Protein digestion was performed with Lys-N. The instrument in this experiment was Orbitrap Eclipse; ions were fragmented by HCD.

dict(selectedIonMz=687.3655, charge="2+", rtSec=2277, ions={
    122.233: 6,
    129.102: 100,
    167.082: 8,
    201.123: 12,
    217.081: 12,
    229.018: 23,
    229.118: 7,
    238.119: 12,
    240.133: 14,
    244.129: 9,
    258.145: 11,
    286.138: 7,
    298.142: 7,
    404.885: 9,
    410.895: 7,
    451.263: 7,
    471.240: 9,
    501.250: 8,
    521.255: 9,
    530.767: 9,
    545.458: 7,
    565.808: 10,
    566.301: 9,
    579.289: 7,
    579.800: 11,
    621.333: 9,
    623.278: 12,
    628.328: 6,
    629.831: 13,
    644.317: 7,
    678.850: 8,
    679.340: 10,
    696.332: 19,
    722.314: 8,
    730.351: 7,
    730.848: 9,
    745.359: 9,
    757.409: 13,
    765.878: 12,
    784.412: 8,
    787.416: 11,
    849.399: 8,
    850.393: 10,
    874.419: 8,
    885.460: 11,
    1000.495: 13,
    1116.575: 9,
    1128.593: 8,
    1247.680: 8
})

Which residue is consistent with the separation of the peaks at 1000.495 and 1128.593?
The gap comes to 128.098. The residue that fits is lysine (K), residue mass 128.095.

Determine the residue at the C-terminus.
Asparagine, N.

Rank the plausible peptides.
KETVEGLQDKLN
Match probability: 0.99
Close rivals: none in contention

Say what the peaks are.
- y7+, 787.416
- y10+, 1116.575
- b2+, 258.145
- b6+, 644.317
- b7+, 757.409
- b8+, 885.460
- b9+, 1000.495
- b10+, 1128.593
- b11++, 621.333
- y2-NH3+, 229.118
- b2-H2O+, 240.133
- prec-NH3++, 678.850
- VEG internal, 286.138

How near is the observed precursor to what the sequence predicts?
Against the calculated m/z of 687.3672, the error is -2.4 ppm.